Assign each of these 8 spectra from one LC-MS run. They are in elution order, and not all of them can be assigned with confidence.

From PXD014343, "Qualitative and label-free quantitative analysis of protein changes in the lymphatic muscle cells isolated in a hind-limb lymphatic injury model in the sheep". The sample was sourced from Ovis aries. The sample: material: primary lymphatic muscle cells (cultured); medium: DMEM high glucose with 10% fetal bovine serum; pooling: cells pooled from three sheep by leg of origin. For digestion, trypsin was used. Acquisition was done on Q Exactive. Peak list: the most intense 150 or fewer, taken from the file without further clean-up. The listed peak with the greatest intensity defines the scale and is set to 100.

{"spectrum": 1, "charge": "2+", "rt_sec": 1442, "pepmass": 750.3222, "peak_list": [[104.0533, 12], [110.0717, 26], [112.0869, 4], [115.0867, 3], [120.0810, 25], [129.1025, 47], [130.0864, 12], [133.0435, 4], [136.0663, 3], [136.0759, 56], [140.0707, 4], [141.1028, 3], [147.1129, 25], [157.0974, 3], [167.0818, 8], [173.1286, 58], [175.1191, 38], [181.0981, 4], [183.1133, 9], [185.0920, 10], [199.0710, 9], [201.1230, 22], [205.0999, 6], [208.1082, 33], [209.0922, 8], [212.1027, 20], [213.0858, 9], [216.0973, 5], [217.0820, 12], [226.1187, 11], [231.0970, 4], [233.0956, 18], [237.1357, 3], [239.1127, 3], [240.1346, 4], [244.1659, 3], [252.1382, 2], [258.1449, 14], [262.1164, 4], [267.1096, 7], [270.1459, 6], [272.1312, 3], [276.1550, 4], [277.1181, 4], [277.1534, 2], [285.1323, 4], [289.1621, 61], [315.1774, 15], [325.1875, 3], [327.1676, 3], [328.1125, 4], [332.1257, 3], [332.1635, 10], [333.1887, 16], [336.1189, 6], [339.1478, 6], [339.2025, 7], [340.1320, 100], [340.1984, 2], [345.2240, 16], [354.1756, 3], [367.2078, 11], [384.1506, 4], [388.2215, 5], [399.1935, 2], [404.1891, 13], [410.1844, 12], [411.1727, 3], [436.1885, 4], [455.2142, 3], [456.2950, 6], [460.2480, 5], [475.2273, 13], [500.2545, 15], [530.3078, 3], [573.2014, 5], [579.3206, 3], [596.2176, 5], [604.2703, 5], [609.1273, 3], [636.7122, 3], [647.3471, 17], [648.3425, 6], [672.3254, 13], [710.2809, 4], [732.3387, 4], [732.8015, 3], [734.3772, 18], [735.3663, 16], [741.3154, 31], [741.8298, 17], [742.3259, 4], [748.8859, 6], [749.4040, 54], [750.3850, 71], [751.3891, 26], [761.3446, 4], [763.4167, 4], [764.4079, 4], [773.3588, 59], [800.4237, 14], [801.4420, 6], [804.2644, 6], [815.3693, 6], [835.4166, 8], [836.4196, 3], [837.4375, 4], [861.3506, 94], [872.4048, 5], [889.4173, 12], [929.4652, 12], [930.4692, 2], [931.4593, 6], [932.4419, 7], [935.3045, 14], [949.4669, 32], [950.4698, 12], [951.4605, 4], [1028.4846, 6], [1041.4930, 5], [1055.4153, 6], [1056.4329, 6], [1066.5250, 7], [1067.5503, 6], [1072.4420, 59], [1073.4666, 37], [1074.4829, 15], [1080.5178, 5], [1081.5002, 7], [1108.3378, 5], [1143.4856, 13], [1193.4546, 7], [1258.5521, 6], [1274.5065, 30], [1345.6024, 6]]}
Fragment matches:
- b3-NH3, 340.13
- y8, 861.35
- y3, 289.16
- y10, 1072.44
- y1, 175.12
- b2-H2O, 208.11
- parent-H2O++, 741.32
- y5, 475.23
- y11, 1143.49
- y4, 404.19
- M immonium, 104.05
- b4-H2O, 410.18
- b2, 226.12
- b2-NH3, 209.09
- y10-NH3, 1055.42
- b3-H2O, 339.15
- y6, 604.27
- int. PC(cam)EAN(deam), 573.20
- R-NH3 immonium, 112.09
- C(cam) immonium, 133.04
- b4-NH3, 411.17
Suggested sequence: QPMAPNPC(cam)EAN(deam)GGR (prob. 99%)

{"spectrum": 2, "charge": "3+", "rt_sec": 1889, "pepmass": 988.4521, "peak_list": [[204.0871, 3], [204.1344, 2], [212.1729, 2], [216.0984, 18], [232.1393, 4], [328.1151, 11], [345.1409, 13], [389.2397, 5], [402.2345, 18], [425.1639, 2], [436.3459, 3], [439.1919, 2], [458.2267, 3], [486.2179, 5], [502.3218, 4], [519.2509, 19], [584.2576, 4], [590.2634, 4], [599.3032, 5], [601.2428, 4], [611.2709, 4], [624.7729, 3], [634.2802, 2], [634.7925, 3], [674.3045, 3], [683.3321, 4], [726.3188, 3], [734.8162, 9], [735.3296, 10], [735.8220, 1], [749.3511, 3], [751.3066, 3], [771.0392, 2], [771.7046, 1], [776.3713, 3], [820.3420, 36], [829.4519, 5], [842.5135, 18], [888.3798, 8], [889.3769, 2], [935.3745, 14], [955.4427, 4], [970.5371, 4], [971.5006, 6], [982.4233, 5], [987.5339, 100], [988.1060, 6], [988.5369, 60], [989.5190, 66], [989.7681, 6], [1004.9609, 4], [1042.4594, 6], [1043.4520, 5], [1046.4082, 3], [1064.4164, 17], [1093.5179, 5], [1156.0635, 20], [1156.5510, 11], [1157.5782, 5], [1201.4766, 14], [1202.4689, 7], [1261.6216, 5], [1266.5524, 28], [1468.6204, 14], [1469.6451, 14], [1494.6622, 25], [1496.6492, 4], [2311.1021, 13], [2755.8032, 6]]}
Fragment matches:
- y8, 820.34
- b11, 1266.55
- b13, 1494.66
- y5, 519.25
- y4-NH3++, 216.10
- y10, 1064.42
- y14, 1468.62
- y11, 1201.48
- y9, 935.37
- int. ASEG, 345.14
- y14++, 734.82
- b7, 888.38
- parent+++, 988.11
- b9, 1042.46
- parent-NH3+++, 982.42
- y11++, 601.24
- b10++, 590.26
- y2, 232.14
- b12-H2O++, 674.30
- y10-H2O, 1046.41
- b11-H2O++, 624.77
- y14-NH3++, 726.32
- y6, 634.28
- b7 13C, 889.38
Suggested sequence: FPDREENPGHSVEPAVHEN(deam)GEDASEGR via the M+1 peak (prob. 90%)

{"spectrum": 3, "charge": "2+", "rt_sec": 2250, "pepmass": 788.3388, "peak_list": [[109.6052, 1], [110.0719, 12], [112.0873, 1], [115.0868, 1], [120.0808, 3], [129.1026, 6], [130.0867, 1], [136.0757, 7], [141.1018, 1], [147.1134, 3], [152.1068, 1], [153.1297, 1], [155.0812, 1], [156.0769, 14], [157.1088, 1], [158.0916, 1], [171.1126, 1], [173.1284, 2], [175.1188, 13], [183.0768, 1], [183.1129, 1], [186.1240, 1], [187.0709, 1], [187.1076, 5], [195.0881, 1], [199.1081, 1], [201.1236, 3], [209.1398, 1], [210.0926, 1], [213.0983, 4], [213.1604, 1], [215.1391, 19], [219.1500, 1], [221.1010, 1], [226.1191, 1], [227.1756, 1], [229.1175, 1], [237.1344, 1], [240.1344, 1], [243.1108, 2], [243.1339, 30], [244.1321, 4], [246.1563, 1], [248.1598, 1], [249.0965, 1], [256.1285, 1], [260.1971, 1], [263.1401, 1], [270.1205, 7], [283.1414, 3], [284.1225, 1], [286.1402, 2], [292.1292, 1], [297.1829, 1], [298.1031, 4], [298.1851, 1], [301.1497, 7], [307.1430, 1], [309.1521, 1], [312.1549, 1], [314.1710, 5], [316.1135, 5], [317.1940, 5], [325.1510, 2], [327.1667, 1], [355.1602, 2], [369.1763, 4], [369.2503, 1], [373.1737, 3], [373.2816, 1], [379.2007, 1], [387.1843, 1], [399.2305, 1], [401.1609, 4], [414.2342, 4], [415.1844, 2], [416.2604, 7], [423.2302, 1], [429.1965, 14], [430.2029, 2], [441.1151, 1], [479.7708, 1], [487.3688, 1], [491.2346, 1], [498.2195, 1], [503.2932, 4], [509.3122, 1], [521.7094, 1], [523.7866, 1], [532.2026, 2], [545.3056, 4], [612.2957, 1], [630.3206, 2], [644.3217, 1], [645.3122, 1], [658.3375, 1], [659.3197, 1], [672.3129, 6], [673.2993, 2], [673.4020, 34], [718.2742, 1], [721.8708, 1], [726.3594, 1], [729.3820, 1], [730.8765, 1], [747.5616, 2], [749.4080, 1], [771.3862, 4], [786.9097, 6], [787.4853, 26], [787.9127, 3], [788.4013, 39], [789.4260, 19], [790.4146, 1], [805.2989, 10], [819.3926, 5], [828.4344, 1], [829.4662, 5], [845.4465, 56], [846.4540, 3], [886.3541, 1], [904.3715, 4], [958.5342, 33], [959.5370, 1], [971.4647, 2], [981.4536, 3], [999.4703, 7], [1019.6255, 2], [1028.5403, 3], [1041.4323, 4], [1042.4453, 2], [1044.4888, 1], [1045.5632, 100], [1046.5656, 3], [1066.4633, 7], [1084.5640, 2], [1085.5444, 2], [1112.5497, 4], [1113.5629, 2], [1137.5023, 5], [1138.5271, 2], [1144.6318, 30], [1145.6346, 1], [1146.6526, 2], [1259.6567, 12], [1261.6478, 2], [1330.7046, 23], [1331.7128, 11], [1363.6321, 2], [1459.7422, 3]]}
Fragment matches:
- y1, 156.08
- H immonium, 110.07
- y8, 805.30
- y3, 270.12
- Y immonium, 136.08
- b6, 672.31
- b7, 771.39
- y10, 1041.43
- b3, 244.13
- y9, 904.37
- y2, 213.10
- y4, 401.16
- b13-H2O++, 673.30
- y5, 532.20
- y7, 718.27
- y9-H2O, 886.35
- y2-H2O, 195.09
- b10, 1044.49
- a6, 644.32
- b3-H2O, 226.12
Suggested sequence: SGVYQHVSGEMMGGH (prob. 90%)

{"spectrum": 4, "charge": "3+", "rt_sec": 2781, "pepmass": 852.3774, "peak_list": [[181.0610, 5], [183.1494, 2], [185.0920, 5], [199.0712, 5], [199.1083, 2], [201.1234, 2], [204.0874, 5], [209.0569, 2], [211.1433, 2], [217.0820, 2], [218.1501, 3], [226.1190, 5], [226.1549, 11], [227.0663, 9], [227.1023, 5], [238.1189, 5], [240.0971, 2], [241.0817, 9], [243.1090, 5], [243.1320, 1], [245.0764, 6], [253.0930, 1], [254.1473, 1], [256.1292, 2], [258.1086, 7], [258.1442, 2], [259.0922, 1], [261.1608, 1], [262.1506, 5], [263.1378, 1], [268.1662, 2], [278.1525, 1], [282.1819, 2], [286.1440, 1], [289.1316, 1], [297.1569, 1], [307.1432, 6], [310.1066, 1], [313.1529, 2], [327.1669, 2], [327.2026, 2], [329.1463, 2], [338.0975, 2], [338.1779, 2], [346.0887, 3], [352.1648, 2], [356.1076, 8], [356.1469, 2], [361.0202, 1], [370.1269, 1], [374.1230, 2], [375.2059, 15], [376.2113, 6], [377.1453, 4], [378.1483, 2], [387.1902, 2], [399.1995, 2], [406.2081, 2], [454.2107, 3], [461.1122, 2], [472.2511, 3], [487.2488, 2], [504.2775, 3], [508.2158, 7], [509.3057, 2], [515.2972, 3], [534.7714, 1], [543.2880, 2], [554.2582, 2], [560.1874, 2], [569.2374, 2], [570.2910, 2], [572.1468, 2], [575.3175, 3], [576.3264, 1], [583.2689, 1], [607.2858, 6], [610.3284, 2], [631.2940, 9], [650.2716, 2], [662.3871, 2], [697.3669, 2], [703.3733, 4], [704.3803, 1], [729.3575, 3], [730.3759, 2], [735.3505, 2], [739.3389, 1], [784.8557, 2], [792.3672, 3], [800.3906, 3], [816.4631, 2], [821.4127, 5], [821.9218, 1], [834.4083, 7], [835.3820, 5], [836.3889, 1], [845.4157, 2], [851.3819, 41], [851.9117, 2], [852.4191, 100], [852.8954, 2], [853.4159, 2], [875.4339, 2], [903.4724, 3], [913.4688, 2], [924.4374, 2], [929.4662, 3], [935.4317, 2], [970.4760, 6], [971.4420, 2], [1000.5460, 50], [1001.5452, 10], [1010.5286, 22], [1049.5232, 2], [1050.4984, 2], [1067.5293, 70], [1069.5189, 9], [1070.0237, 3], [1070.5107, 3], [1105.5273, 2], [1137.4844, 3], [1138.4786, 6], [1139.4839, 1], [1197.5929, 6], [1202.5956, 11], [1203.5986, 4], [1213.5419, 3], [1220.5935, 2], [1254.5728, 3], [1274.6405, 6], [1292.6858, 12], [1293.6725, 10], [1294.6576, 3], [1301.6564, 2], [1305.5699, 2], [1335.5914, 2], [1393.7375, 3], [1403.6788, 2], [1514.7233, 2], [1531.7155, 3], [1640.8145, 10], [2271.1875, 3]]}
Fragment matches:
- y9, 1067.53
- y11, 1292.69
- y5, 631.29
- b2-H2O, 227.07
- b3-H2O, 356.11
- y8, 970.48
- b2, 245.08
- y11-H2O, 1274.64
- y5-H2O++, 307.14
- y12, 1393.74
- int. DDD, 346.09
- y2-H2O, 258.14
- int. TPK, 327.20
- int. EPE, 356.15
- a2, 217.08
- int. PKPPIE, 662.39
- y9-H2O, 1049.52
- y9-NH3, 1050.50
- y3-H2O, 387.19
- y12++, 697.37
- b3, 374.12
Suggested sequence: EDEEDDDDVVTPKPPIEPEEEK via the M+1 peak (prob. 90%)

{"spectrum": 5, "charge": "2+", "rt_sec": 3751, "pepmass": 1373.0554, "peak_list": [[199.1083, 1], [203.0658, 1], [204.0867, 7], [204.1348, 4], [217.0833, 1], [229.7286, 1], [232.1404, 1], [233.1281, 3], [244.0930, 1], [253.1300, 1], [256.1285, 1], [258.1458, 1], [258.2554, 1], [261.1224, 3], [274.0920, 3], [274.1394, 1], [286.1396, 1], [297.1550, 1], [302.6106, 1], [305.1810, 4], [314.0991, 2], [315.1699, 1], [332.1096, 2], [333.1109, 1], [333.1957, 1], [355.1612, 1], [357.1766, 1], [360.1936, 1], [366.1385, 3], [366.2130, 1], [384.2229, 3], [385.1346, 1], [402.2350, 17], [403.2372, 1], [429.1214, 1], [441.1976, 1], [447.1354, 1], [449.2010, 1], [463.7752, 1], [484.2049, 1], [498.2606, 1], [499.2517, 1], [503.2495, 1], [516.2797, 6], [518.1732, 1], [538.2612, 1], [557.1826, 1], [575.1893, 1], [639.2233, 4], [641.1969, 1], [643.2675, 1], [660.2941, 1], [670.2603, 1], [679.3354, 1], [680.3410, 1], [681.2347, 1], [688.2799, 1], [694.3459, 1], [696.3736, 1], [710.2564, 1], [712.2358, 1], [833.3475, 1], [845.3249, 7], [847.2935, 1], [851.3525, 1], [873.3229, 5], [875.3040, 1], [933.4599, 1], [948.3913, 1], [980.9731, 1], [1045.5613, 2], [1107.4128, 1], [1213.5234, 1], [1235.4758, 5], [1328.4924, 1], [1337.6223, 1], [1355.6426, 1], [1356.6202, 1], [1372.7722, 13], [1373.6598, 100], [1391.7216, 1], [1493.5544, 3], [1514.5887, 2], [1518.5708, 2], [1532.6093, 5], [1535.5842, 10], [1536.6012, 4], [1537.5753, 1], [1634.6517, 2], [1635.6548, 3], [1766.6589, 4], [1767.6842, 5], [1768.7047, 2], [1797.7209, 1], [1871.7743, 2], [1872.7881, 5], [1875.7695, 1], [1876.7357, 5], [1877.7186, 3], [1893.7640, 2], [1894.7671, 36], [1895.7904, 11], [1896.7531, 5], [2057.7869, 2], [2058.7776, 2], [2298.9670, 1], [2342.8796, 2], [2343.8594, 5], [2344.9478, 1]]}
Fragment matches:
- y16, 1894.77
- y4, 402.24
- y13, 1535.58
- y5, 516.28
- y16-H2O, 1876.74
- b20, 2343.86
- y10, 1235.48
- y2, 204.13
- y3, 305.18
- y14 13C, 1635.65
- int. YP-CO, 233.13
- int. YP, 261.12
- y4-H2O, 384.22
- int. DSE, 332.11
- y14, 1634.65
- int. DSE-H2O, 314.10
- y13-NH3, 1518.57
- b9, 948.39
- y6, 679.34
- b7, 688.28
- b8, 851.35
- y15, 1797.72
- int. DSED, 447.14
- y5-NH3, 499.25
- b7-H2O, 670.26
- b3, 286.14
- int. PYVGQD, 660.29
- int. DS, 203.07
- b4-H2O, 355.16
- b5-H2O, 484.20
- int. PTG, 256.13
- int. QD, 244.09
- int. SE, 217.08
- a3, 258.15
- int. PYV, 360.19
- y5-H2O, 498.26
- int. PT, 199.11
- y6 13C, 680.34
- int. DSE 13C, 333.11
- y4 13C, 403.24
Suggested sequence: GIDSEDAYPYVGQDENC(cam)MYNPTGK with a sodium ion in place of a proton (+21.982 Da); the site is not settled (prob. 90%)

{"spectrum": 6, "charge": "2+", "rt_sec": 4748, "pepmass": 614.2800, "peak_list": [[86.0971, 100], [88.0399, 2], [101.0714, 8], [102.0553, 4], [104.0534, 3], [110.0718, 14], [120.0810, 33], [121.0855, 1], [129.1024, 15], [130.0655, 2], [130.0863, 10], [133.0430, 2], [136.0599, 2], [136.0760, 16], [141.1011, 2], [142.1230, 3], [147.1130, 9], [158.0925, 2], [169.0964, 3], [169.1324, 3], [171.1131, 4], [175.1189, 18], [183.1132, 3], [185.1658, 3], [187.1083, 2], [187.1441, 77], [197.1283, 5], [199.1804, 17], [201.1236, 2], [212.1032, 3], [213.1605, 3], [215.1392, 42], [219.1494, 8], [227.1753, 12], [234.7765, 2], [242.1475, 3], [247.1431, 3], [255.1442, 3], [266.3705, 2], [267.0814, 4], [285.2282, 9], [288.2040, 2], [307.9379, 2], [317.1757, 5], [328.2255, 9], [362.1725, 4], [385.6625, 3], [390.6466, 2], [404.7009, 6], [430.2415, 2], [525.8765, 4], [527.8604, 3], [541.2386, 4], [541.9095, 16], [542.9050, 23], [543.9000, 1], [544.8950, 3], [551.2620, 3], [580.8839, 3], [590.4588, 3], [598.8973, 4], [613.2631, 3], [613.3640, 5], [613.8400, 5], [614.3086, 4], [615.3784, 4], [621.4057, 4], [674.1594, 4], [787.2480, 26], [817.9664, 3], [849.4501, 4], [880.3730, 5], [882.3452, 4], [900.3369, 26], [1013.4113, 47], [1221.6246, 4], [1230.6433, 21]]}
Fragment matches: -
Suggested sequence: no reliable match

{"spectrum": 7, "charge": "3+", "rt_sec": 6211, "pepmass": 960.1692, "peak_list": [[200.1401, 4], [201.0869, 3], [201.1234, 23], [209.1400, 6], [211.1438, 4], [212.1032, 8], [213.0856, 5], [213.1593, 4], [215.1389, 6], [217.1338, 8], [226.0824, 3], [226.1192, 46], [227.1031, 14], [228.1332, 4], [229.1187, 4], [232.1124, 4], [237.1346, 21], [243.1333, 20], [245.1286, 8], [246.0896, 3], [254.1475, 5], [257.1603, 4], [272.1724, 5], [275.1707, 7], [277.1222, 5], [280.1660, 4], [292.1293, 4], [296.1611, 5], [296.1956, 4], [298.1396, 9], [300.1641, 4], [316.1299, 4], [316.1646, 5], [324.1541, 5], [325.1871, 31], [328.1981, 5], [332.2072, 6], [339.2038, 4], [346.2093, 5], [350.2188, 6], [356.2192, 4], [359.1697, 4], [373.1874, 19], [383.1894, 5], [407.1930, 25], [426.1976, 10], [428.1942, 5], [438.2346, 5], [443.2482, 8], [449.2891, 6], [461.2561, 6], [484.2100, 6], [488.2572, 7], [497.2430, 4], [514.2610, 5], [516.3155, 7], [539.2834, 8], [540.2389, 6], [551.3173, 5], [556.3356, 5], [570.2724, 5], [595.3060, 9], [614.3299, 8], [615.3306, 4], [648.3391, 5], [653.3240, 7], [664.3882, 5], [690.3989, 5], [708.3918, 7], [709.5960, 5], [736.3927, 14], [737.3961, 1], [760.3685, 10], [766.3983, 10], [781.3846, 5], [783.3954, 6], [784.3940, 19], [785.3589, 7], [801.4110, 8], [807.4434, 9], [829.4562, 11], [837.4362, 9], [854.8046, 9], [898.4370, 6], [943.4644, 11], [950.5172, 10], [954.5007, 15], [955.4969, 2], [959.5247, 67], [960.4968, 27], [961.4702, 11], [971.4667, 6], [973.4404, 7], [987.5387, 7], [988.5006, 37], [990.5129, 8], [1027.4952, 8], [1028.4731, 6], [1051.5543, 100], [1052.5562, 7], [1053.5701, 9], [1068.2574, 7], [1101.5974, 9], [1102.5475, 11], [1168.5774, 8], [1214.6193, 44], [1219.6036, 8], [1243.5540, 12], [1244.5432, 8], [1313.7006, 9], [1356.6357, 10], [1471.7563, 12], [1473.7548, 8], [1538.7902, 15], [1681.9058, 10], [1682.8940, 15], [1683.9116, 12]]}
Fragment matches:
- y9, 1051.55
- y10, 1214.62
- int. PQV, 325.19
- b2, 201.12
- b7-NH3, 784.39
- y8, 954.50
- y13, 1538.79
- y6, 736.39
- int. PEAQ, 426.20
- int. PEA, 298.14
- y7, 807.44
- y11, 1313.70
- int. PFAANL, 614.33
- b4, 443.25
- b7, 801.41
- y17++, 990.51
- b9, 1027.50
- int. PEAQL, 539.28
- y9 13C, 1052.56
- y2, 275.17
- b7-H2O, 783.40
- y3, 438.23
- b5, 556.34
- y4, 551.32
- y5-NH3, 648.34
- int. PFA, 316.16
- y2-H2O, 257.16
- b3-H2O, 296.20
- int. QLP, 339.20
- int. PFAANL 13C, 615.33
- int. LEL, 356.22
- y8 13C, 955.50
- y6 13C, 737.40
Suggested sequence: TVLELMNPEAQLPQVYPFAANLYQK via the M+1 peak (prob. 98%)

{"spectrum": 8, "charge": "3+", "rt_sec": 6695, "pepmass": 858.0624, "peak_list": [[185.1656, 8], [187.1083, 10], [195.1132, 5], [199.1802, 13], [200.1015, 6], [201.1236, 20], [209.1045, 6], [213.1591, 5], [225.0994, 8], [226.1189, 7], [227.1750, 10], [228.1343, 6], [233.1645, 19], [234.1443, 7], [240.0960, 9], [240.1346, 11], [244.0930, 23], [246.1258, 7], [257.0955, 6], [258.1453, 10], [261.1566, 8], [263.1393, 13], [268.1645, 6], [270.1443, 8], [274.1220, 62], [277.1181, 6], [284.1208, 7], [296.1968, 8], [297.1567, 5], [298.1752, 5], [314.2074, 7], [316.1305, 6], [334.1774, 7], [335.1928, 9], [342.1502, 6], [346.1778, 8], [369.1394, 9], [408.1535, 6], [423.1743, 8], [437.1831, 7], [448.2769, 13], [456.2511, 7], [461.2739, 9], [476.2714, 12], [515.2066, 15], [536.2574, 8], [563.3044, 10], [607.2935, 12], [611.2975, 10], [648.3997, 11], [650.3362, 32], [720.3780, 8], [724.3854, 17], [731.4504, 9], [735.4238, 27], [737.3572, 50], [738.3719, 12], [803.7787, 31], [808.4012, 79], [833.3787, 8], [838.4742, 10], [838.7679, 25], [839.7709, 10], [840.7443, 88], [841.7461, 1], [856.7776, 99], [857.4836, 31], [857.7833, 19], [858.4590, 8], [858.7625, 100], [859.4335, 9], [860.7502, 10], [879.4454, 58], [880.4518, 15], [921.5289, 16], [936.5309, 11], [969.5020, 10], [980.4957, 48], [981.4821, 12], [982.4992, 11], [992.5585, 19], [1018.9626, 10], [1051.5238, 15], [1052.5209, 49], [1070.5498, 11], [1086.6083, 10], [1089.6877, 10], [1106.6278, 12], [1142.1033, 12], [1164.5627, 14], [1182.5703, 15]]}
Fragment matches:
- b2, 201.12
- y9, 1182.57
- y9-H2O, 1164.56
- y2-NH3, 258.15
- b3, 298.18
Suggested sequence: TVPAMPESETEESENELYMKQK via the M+2 peak (prob. 35%)